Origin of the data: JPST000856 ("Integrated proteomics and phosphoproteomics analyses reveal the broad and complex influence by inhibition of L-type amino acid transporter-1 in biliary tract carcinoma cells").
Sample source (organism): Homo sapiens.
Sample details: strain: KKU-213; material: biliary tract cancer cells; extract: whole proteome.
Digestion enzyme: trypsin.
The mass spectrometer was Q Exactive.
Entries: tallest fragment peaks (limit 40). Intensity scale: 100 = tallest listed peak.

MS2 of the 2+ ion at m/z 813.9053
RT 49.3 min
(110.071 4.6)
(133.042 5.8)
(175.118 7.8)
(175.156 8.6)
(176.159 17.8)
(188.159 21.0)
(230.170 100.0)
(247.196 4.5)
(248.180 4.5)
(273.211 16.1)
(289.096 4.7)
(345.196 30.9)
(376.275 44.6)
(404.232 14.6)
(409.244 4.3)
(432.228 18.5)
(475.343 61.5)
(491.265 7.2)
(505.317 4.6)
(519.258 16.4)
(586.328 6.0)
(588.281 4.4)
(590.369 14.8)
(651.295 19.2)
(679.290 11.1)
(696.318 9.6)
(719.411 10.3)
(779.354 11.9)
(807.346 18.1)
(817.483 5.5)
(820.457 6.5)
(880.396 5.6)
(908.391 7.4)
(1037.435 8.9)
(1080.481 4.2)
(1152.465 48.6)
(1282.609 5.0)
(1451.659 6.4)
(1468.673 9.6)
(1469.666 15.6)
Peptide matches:
1) (+229.16)-DSSC(+57.02)QTEDVK(+229.16) [99%]
Modifications: a TMT 6/10/11-plex tag on the N-terminus, carbamidomethylation on C4 and a TMT 6/10/11-plex tag on K10 | Calculated monoisotopic mass: 1625.7972 Da | Intensity explained: 75% | Backbone bonds with an ion: 9 of 9 | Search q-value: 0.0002 | From protein: NHS-like protein 1 (NHSL1, Q5SYE7) | Protein's organism: Homo sapiens | Measured neutral mass: 1625.796 Da | Order taken from the database: none
Peak assignments:
133.04	imm(C(cam))
230.17	tag ion
289.10	internal C(+57.02)Q
345.20	b1
376.28	y1
404.23	a2
432.23	b2
475.34	y2
491.27	a3
519.26	b3
590.37	y3
651.30	a4
679.29	b4
719.41	y4
779.35	a5
807.35	b5
820.46	y5
880.40	a6
908.39	b6
1037.44	b7
1152.47	b8
1282.61	y9